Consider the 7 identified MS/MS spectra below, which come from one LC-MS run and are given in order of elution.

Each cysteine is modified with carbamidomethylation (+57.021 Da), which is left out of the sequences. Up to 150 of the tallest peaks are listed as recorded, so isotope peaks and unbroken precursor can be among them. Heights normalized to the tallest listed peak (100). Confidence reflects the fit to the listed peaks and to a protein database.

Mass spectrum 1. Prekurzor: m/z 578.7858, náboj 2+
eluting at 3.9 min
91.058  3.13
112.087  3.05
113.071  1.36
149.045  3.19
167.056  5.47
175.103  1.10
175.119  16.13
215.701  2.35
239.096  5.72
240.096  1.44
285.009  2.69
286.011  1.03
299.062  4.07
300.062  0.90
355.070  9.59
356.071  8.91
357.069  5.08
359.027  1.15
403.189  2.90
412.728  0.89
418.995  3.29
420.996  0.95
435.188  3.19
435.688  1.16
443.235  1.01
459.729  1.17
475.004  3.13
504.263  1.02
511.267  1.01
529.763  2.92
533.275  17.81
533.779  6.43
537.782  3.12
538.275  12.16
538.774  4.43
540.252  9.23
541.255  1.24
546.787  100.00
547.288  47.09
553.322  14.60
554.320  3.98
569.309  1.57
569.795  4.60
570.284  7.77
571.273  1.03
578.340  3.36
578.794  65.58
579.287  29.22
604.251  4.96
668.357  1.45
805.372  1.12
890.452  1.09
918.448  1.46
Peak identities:
* 175.119 = y1 +R
* 553.322 = y4 +HQI
* 412.728 = y6++ +RD
* 604.251 = b5
* 435.188 = b7++ +HQ
* 540.252 = b5-CH4SO
* 805.372 = b7-CH4SO
* 546.787 = parent-CH4SO++
* 112.087 = immonium R-NH3
* 435.688 = b7++ M+1
* 541.255 = b5-CH4SO M+1
* 547.288 = parent-CH4SO++ M+1
* 554.320 = y4 M+1
Sequence: M[Oxidation]ANRDHQIR, probability 99%
Modifications: oxidation on M1
Neutral mass: 1155.557 Da

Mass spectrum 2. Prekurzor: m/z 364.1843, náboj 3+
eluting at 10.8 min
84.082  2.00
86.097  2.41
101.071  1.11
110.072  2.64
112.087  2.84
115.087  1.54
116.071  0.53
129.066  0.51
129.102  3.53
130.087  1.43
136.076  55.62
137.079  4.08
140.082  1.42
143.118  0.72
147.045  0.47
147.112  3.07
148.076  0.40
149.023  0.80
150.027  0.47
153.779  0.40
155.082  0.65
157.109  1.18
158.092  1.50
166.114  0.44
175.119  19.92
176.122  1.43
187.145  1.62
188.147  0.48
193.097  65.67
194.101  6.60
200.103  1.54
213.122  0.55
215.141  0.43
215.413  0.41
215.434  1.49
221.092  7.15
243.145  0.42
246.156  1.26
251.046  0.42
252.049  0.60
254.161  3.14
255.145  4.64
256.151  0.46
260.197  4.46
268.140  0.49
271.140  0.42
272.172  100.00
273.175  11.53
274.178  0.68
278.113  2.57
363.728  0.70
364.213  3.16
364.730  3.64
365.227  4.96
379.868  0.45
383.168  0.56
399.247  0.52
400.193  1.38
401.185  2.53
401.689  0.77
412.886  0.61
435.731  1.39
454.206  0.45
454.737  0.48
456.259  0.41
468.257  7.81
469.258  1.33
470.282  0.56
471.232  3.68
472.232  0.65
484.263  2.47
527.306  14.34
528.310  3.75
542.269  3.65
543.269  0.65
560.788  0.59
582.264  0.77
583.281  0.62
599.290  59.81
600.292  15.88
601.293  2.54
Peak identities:
* 175.119 = y1 +R
* 272.172 = y2 +P
* 435.731 = y9++
* 221.092 = b2 +GY
* 278.113 = b3 +G
* 157.109 = y1-H2O
* 158.092 = y1-NH3
* 254.161 = y2-H2O
* 255.145 = y2-NH3
* 401.185 = b9-H2O++
* 193.097 = a2
* 101.071 = int(GA-CO)
* 129.066 = int(GA)
* 200.103 = int(GAA)
* 271.140 = int(GAAA)
* 400.193 = int(AGRD)
* 112.087 = immonium R-NH3
* 136.076 = immonium Y
* 137.079 = immonium Y M+1
* 176.122 = y1 M+1
* 194.101 = a2 M+1
* 256.151 = y2-NH3 M+1
* 273.175 = y2 M+1
* 274.178 = y2 M+2
* 401.689 = b9-H2O++ M+1
Sequence: GYGAAAGRDPR, probability 90%
Modifications: none
Neutral mass: 1089.531 Da

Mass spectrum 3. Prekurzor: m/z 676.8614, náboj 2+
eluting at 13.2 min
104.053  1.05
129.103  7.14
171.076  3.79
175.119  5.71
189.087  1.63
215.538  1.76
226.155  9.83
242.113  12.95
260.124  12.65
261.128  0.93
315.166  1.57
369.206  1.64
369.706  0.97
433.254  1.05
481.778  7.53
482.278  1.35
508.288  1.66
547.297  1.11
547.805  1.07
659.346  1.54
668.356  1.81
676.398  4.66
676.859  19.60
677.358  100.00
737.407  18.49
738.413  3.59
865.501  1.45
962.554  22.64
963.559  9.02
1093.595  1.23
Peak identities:
* 175.119 = y1 +R
* 737.407 = y6
* 369.206 = y6++
* 865.501 = y7 +K
* 433.254 = y7++
* 962.554 = y8 +P
* 481.778 = y8++
* 1093.595 = y9 +M
* 547.297 = y9++
* 189.087 = b2 +TS
* 260.124 = b3 +A
* 171.076 = b2-H2O
* 242.113 = b3-H2O
* 676.859 = parent++
* 226.155 = int(PK)
* 104.053 = immonium M
* 261.128 = b3 M+1
* 369.706 = y6++ M+1
* 482.278 = y8++ M+1
* 738.413 = y6 M+1
* 963.559 = y8 M+1
Sequence: TSAMPKPTHNIR, probability 99%
Modifications: none
Neutral mass: 1351.708 Da

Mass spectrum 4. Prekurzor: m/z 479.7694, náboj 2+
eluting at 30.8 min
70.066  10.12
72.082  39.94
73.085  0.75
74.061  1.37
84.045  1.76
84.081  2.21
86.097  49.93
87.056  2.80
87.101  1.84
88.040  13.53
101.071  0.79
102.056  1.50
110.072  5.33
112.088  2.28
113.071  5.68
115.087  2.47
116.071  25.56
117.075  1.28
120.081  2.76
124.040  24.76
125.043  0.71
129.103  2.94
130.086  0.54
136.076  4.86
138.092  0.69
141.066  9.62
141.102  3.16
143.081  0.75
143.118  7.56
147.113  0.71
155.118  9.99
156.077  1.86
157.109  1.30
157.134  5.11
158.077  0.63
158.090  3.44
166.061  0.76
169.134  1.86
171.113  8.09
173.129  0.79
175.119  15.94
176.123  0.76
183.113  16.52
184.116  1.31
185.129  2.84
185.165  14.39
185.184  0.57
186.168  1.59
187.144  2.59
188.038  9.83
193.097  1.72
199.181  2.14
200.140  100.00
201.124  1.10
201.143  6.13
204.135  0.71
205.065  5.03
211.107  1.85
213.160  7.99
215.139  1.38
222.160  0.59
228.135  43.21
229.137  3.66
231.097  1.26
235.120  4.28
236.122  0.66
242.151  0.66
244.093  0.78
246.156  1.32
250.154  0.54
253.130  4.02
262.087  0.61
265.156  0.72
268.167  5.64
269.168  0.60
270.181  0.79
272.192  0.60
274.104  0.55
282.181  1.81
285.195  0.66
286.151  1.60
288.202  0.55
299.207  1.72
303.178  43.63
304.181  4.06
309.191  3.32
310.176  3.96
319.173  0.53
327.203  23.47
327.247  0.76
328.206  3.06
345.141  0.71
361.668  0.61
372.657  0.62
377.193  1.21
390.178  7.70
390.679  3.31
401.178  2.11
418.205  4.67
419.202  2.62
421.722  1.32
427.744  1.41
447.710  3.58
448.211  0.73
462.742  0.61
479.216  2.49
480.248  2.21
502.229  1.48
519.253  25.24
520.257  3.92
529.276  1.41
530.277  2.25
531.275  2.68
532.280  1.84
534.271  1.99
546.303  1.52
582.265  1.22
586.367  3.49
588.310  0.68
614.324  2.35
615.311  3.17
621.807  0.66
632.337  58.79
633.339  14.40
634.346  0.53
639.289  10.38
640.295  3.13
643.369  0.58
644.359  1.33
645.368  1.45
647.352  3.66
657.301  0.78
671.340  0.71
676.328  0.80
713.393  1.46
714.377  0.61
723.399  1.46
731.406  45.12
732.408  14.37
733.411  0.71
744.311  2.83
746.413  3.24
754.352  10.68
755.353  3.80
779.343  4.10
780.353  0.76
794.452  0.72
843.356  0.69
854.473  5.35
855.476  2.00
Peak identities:
* 175.119 = y1 +R
* 246.156 = y2 +A
* 303.178 = y3 +G
* 418.205 = y4 +D
* 519.253 = y5 +T
* 632.337 = y6 +L
* 731.406 = y7 +V
* 228.135 = b2 +NL
* 327.203 = b3 +V
* 157.109 = y1-H2O
* 158.090 = y1-NH3
* 286.151 = y3-NH3
* 401.178 = y4-NH3
* 502.229 = y5-NH3
* 614.324 = y6-H2O
* 615.311 = y6-NH3
* 714.377 = y7-NH3
* 211.107 = b2-NH3
* 309.191 = b3-H2O
* 310.176 = b3-NH3
* 87.056 = a1
* 200.140 = a2
* 299.207 = a3
* 185.165 = int(LV-CO)
* 187.144 = int(LT-CO)
* 213.160 = int(LV)
* 215.139 = int(LT)
* 244.093 = int(DGA)
* 274.104 = int(TDG)
* 345.141 = int(TDGA)
* 72.082 = immonium V
* 74.061 = immonium T
* 86.097 = immonium L/I
* 88.040 = immonium D
* 112.088 = immonium R-NH3
* 73.085 = immonium V M+1
* 87.101 = immonium L/I M+1
* 176.123 = y1 M+1
* 186.168 = int(LV-CO) M+1
* 201.143 = a2 M+1
* 229.137 = b2 M+1
* 304.181 = y3 M+1
* 328.206 = b3 M+1
* 520.257 = y5 M+1
* 633.339 = y6 M+1
* 634.346 = y6 M+2
* 732.408 = y7 M+1
* 733.411 = y7 M+2
Sequence: NLVLTDGAR, probability 99%
Modifications: none
Neutral mass: 957.524 Da

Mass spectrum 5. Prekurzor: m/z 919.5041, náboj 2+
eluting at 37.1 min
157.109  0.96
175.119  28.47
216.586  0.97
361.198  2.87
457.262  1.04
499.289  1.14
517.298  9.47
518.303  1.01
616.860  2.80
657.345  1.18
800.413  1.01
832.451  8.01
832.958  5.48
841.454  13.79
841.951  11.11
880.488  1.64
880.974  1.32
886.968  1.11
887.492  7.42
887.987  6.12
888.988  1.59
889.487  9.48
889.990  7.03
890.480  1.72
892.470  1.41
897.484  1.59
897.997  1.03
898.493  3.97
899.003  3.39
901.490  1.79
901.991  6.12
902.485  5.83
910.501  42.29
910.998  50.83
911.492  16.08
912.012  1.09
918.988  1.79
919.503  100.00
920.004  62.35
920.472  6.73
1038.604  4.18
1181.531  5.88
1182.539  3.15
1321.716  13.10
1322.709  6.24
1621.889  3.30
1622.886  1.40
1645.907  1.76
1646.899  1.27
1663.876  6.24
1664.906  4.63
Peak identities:
* 175.119 = y1 +R
* 517.298 = y3 +WR
* 800.413 = y6 +APD
* 841.454 = y15++
* 499.289 = b5
* 1038.604 = b10
* 1321.716 = b13 +APD
* 1663.876 = b15 +WR
* 832.451 = b15++
* 157.109 = y1-H2O
* 1664.906 = y15-NH3
* 1645.907 = b15-H2O
* 910.501 = parent-H2O++
* 919.503 = parent++
* 518.303 = y3 M+1
* 832.958 = b15++ M+1
* 841.951 = y15++ M+1
* 910.998 = parent-H2O++ M+1
* 911.492 = parent-H2O++ M+2
* 920.004 = parent++ M+1
* 1322.709 = b13 M+1
* 1646.899 = b15-H2O M+1
Sequence: RATAVPLVTEAPDWRR, probability 90%
Modifications: none
Neutral mass: 1836.994 Da

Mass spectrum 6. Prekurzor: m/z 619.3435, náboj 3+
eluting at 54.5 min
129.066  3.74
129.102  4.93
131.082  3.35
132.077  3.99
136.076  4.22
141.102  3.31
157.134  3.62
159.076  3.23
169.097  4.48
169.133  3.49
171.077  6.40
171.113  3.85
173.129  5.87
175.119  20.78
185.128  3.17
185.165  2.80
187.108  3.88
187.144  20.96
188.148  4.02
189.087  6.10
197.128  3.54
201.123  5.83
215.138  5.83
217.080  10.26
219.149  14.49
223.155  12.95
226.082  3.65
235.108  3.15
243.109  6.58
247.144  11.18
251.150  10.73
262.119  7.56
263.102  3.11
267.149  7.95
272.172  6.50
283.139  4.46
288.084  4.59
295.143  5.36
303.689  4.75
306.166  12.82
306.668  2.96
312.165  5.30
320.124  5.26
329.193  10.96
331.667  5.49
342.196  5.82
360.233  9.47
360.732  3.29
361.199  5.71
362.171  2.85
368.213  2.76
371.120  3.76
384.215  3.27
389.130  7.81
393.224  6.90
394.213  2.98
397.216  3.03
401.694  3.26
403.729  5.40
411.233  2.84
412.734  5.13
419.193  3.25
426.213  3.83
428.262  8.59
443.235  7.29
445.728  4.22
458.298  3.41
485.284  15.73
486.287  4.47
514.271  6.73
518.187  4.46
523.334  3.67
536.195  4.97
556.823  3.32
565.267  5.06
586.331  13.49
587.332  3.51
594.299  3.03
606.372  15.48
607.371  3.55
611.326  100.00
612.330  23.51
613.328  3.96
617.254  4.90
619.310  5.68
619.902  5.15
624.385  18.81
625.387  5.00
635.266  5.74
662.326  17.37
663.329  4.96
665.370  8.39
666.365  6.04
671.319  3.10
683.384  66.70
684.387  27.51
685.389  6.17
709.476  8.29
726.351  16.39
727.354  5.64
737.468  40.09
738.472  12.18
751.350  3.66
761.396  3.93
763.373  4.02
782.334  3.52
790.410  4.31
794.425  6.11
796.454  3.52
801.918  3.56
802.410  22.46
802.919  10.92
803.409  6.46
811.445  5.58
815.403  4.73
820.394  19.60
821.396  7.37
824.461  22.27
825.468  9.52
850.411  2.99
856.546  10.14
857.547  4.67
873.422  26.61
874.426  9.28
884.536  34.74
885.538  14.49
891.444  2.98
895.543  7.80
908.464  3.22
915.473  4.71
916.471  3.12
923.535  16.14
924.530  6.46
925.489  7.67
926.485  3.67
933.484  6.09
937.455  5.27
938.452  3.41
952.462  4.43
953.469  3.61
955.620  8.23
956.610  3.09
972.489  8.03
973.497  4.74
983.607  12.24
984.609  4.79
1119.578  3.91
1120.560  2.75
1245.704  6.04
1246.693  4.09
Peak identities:
* 175.119 = y1 +R
* 329.193 = y3 +PG
* 443.235 = y4 +N
* 514.271 = y5 +A
* 611.326 = y6 +P
* 306.166 = y6++
* 726.351 = y7 +D
* 873.422 = y8 +F
* 972.489 = y9 +V
* 523.334 = b5
* 624.385 = b6 +T
* 737.468 = b7 +L
* 884.536 = b8 +F
* 983.607 = b9 +V
* 1245.704 = b11 +FD
* 312.165 = y3-NH3
* 426.213 = y4-NH3
* 594.299 = y6-NH3
* 606.372 = b6-H2O
* 303.689 = b6-H2O++
* 360.233 = b7-H2O++
* 709.476 = a7
* 856.546 = a8
* 283.139 = int(PAN)
* 362.171 = int(VFD)
* 394.213 = int(FVF)
* 306.668 = y6++ M+1
* 360.732 = b7-H2O++ M+1
* 607.371 = b6-H2O M+1
* 612.330 = y6 M+1
* 613.328 = y6 M+2
* 625.387 = b6 M+1
* 727.354 = y7 M+1
* 738.472 = b7 M+1
* 857.547 = a8 M+1
* 874.426 = y8 M+1
* 885.538 = b8 M+1
* 973.497 = y9 M+1
* 984.609 = b9 M+1
Sequence: RVPVATLFVFDPANPGR, probability 99%
Modifications: none
Neutral mass: 1855.009 Da

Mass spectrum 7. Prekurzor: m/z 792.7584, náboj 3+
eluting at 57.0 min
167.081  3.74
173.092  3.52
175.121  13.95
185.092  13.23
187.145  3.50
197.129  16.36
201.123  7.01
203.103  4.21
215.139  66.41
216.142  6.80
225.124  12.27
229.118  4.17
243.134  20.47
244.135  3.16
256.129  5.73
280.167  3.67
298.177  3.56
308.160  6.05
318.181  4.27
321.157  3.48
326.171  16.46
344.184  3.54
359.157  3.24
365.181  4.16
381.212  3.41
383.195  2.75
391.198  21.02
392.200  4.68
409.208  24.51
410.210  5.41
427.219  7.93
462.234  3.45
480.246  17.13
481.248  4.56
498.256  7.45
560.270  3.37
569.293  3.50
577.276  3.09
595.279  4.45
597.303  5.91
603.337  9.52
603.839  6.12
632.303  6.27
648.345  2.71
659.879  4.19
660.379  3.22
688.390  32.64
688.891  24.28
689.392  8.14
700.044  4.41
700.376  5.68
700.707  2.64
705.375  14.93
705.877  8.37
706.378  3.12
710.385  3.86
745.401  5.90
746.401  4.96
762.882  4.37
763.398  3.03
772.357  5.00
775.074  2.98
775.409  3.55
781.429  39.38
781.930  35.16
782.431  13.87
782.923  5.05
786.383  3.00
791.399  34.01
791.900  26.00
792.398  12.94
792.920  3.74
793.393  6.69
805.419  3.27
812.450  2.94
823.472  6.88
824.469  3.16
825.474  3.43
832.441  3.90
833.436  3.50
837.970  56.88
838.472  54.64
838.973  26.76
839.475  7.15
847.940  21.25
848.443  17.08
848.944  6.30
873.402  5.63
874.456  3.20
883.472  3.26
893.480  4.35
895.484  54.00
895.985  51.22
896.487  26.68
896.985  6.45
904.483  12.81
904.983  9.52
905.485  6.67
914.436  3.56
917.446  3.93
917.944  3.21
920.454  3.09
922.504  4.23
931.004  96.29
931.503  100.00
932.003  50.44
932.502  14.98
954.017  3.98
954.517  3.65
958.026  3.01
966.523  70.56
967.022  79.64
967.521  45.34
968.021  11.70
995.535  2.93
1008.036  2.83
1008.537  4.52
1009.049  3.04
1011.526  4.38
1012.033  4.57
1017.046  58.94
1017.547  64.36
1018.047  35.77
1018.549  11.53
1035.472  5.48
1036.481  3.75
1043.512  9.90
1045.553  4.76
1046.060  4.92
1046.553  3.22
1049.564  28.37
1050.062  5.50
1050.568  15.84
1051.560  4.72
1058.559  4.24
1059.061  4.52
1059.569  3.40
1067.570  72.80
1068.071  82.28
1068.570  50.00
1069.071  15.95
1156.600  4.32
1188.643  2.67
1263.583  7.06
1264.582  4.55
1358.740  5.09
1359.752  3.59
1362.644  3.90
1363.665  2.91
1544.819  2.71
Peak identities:
* 175.121 = y1 +R
* 597.303 = y5
* 710.385 = y6 +I
* 823.472 = y7 +L
* 1049.564 = y9 +PE
* 603.337 = y10++ +R
* 659.879 = y11++ +L
* 688.390 = y12++ +G
* 781.429 = y13++ +W
* 837.970 = y14++ +L
* 895.484 = y15++ +D
* 931.004 = y16++ +A
* 966.523 = y17++ +A
* 1017.046 = y18++ +T
* 1067.570 = y19++ +T
* 243.134 = b2 +EL
* 344.184 = b3 +T
* 321.157 = y2-NH3
* 1188.643 = y10-NH3
* 1358.740 = y12-NH3
* 1544.819 = y13-NH3
* 1008.036 = y18-H2O++
* 1008.537 = y18-NH3++
* 1058.559 = y19-H2O++
* 225.124 = b2-H2O
* 326.171 = b3-H2O
* 427.219 = b4-H2O
* 498.256 = b5-H2O
* 569.293 = b6-H2O
* 1011.526 = b19-NH3++
* 215.139 = a2
* 173.092 = int(TA)
* 185.092 = int(TT-H2O)
* 201.123 = int(DL-CO)
* 203.103 = int(TT)
* 229.118 = int(DL)
* 359.157 = int(TAAD)
* 216.142 = a2 M+1
* 244.135 = b2 M+1
* 603.839 = y10++ M+1
* 660.379 = y11++ M+1
* 688.891 = y12++ M+1
* 689.392 = y12++ M+2
* 781.930 = y13++ M+1
* 782.431 = y13++ M+2
* 824.469 = y7 M+1
* 838.472 = y14++ M+1
* 838.973 = y14++ M+2
* 839.475 = y14++ M+3
* 895.985 = y15++ M+1
* 896.487 = y15++ M+2
* 896.985 = y15++ M+3
* 931.503 = y16++ M+1
* 932.003 = y16++ M+2
* 932.502 = y16++ M+3
* 967.022 = y17++ M+1
* 967.521 = y17++ M+2
* 968.021 = y17++ M+3
* 1012.033 = b19-NH3++ M+1
* 1017.547 = y18++ M+1
* 1018.047 = y18++ M+2
* 1018.549 = y18++ M+3
* 1050.568 = y9 M+1
* 1059.061 = y19-H2O++ M+1
* 1059.569 = y19-H2O++ M+2
* 1068.071 = y19++ M+1
* 1068.570 = y19++ M+2
* 1069.071 = y19++ M+3
* 1359.752 = y12-NH3 M+1
Sequence: ELTTAADLWGLRPELIASTYR, probability 99%
Modifications: none
Neutral mass: 2375.253 Da

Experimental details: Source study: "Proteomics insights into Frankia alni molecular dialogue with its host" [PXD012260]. The sample material stems from Frankia alni ACN14a. Sample conditions: strain: ACN14a. Digestion of the proteins employed trypsin. Instrument of acquisition: Q Exactive.